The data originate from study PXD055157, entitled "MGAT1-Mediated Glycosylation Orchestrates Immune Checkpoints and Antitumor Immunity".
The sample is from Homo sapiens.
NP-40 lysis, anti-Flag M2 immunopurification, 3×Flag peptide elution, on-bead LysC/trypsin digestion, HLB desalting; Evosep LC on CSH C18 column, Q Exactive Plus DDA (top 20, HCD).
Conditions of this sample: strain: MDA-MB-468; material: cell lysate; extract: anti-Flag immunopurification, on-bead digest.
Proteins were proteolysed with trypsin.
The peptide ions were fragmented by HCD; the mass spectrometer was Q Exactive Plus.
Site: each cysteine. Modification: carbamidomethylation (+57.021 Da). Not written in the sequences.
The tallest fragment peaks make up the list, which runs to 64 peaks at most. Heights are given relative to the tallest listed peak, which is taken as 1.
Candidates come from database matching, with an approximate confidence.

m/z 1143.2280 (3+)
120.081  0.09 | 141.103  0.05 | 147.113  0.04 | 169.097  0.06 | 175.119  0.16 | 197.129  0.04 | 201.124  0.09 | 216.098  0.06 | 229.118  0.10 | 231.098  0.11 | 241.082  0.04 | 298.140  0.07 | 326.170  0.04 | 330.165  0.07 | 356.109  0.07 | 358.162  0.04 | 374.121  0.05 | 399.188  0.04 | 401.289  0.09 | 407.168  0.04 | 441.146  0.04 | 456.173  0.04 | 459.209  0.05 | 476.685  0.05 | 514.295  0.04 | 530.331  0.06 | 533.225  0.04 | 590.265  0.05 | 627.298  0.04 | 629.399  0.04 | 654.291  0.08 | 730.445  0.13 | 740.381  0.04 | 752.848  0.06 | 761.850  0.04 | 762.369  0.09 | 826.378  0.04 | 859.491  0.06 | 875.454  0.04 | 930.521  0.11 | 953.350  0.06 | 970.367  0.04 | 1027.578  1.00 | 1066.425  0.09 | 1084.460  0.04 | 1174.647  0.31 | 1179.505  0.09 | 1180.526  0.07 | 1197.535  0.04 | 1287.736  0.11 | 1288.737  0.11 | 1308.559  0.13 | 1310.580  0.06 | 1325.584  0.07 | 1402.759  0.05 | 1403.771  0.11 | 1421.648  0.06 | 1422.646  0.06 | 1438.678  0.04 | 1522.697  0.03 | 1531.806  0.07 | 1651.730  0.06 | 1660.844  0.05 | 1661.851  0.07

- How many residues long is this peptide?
  30 residues in total.

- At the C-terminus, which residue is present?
  R, arginine.

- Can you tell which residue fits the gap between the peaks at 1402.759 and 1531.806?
  The residue mass of glutamate (E) is 129.043, which matches the gap of 129.047.

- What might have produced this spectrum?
  QSTCSPGDHIIEITEVEEDLFPAETVELLR, probability 99%

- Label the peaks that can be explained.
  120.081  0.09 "imm F" | 141.103  0.05 "internal PA-CO" | 147.113  0.04 "n/a" | 169.097  0.06 "internal PA" | 175.119  0.16 "y1" | 197.129  0.04 "n/a" | 201.124  0.09 "internal TV" | 216.098  0.06 "b2" | 229.118  0.10 "internal EV" | 231.098  0.11 "internal TE" | 241.082  0.04 "n/a" | 298.140  0.07 "internal PAE" | 326.170  0.04 "n/a" | 330.165  0.07 "internal TEV" | 356.109  0.07 "internal EED-H2O" | 358.162  0.04 "internal EVE" | 374.121  0.05 "internal EED" | 399.188  0.04 "internal PAET" | 401.289  0.09 "y3" | 407.168  0.04 "internal PGDH" | 441.146  0.04 "n/a" | 456.173  0.04 "n/a" | 459.209  0.05 "internal TEVE" | 476.685  0.05 "b9-H2O 2+" | 514.295  0.04 "y9 2+" | 530.331  0.06 "y4" | 533.225  0.04 "b10-H2O 2+" | 590.265  0.05 "b11-NH3 2+" | 627.298  0.04 "internal PAETVE" | 629.399  0.04 "y5" | 654.291  0.08 "b12-H2O 2+" | 730.445  0.13 "y6" | 740.381  0.04 "n/a" | 752.848  0.06 "n/a" | 761.850  0.04 "b14-NH3 2+" | 762.369  0.09 "n/a" | 826.378  0.04 "b15-NH3 2+" | 859.491  0.06 "y7" | 875.454  0.04 "n/a" | 930.521  0.11 "y8" | 953.350  0.06 "b9-NH3" | 970.367  0.04 "b9" | 1027.578  1.00 "y9" | 1066.425  0.09 "b10-NH3" | 1084.460  0.04 "n/a" | 1174.647  0.31 "y10" | 1179.505  0.09 "b11-NH3" | 1180.526  0.07 "n/a" | 1197.535  0.04 "n/a" | 1287.736  0.11 "y11" | 1288.737  0.11 "y11 13C" | 1308.559  0.13 "b12-NH3" | 1310.580  0.06 "n/a" | 1325.584  0.07 "b12" | 1402.759  0.05 "y12" | 1403.771  0.11 "n/a" | 1421.648  0.06 "b13-NH3" | 1422.646  0.06 "b13-NH3 13C" | 1438.678  0.04 "b13" | 1522.697  0.03 "b14-NH3" | 1531.806  0.07 "y13" | 1651.730  0.06 "b15-NH3" | 1660.844  0.05 "y14" | 1661.851  0.07 "y14 13C"